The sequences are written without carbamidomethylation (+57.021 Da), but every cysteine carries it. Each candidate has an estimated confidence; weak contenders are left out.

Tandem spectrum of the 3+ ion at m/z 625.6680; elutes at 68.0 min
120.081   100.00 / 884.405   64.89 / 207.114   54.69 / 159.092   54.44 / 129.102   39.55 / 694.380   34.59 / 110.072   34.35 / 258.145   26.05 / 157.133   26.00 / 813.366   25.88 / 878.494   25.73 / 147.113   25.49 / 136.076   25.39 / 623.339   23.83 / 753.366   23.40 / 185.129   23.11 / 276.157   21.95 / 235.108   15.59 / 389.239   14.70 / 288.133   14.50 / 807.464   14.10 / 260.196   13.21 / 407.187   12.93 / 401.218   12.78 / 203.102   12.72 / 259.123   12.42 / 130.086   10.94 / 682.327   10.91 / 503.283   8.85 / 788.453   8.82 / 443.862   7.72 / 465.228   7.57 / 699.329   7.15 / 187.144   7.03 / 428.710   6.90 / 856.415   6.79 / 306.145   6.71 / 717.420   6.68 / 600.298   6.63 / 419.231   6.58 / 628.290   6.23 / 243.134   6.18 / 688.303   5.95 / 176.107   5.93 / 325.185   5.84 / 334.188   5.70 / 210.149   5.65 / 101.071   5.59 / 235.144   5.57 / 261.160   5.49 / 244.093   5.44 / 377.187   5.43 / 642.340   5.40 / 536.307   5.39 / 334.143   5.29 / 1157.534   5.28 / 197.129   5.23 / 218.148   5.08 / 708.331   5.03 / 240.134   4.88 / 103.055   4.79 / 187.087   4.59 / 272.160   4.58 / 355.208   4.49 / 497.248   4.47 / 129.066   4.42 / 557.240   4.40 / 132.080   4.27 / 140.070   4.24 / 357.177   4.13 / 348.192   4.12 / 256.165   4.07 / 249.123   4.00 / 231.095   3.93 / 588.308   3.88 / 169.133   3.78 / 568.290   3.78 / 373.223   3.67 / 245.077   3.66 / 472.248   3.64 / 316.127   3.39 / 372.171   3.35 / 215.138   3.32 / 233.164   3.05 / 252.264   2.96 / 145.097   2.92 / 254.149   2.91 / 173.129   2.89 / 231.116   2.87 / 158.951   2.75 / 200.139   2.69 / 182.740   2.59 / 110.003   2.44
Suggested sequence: MPVHYANALALASFLEK
Probability: 99%
Formula: C87H135N21O23S; Calculated monoisotopic mass: 1873.9760 Da; Intensity explained: 69%; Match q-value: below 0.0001; Order taken from the database: M1-H4
Fragment annotation: y1 = 147.113, y2 = 276.157, y3 = 389.239, y4 = 536.307, y5 = 623.339, y6 = 694.380, y7 = 807.464, y8 = 878.494, b4 = 465.228, b5 = 628.290, b6 = 699.329, b7 = 813.366, b7²⁺ = 407.187, b8 = 884.405, y1-H2O = 129.102, y1-NH3 = 130.086, y2-H2O = 258.145, b16-NH3²⁺ = 856.415, a5 = 600.298, AL-CO internal = 157.133, PV-CO internal = 169.133, AL internal = 185.129, PV internal = 197.129, YA-CO internal = 207.114, LE-CO internal = 215.138, FL-CO internal = 233.164, YA internal = 235.108, LE internal = 243.134, LAS-H2O internal = 254.149, ALA internal = 256.165, FL internal = 261.160, LAS internal = 272.160, ASF-H2O internal = 288.133, ASF internal = 306.145, PVH internal = 334.188, SFL internal = 348.192, LASF internal = 419.231, PVHY internal = 497.248, PVHYA internal = 568.290, PVHYAN internal = 682.327, imm(H) = 110.072, imm(F) = 120.081, imm(Y) = 136.076

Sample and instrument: The digestion used trypsin. Data were collected on Q Exactive.